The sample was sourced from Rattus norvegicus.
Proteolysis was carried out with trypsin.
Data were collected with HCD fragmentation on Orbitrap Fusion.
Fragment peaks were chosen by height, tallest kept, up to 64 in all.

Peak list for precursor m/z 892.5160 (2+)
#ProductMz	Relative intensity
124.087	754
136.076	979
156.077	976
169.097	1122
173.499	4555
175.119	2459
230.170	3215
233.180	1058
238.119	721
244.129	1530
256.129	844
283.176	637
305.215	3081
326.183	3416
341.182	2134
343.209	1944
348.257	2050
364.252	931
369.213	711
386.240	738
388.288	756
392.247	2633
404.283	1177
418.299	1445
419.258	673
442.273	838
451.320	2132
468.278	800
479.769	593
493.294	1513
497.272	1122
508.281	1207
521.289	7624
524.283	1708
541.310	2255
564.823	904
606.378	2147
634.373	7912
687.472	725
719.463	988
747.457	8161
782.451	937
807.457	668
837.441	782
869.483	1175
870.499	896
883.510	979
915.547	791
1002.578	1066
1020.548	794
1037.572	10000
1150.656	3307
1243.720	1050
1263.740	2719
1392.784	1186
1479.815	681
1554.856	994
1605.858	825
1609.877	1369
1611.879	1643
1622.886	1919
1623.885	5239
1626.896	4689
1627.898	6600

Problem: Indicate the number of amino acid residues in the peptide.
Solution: 14 amino acid residues.

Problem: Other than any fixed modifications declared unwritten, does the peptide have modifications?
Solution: The answer is yes: a TMTpro tag on the N-terminus.

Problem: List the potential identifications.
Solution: (tmtpro)-SEILPASLQPTPAR
ID confidence: confident, 99%

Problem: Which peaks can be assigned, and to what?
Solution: 169.097 int PA; 175.119 y1; 238.119 int PAS-H2O; 256.129 int PAS; 305.215 cleaved tag; 326.183 y3-NH3; 343.209 y3; 364.252 a1; 369.213 int LPAS; 392.247 b1; 493.294 a2; 497.272 int PASLQ; 521.289 b2; 524.283 y5-NH3; 541.310 y5; 606.378 a3; 634.373 b3; 719.463 a4; 747.457 b4; 782.451 y7; 869.483 y8; 883.510 parent-H2O²⁺; 915.547 b6; 1002.578 b7; 1020.548 y10-NH3; 1037.572 y10; 1150.656 y11; 1243.720 b9; 1263.740 y12; 1392.784 y13

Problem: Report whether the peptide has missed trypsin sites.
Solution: It has none.

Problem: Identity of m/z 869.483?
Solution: Peak m/z 869.483 -> y8: the last 8 residues (SLQPTPAR), charge 1+.

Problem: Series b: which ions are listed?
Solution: b1, b2, b3, b4, b6, b7 and b9.

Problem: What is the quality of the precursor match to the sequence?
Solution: Theoretical m/z 892.5155; mass error +0.6 ppm.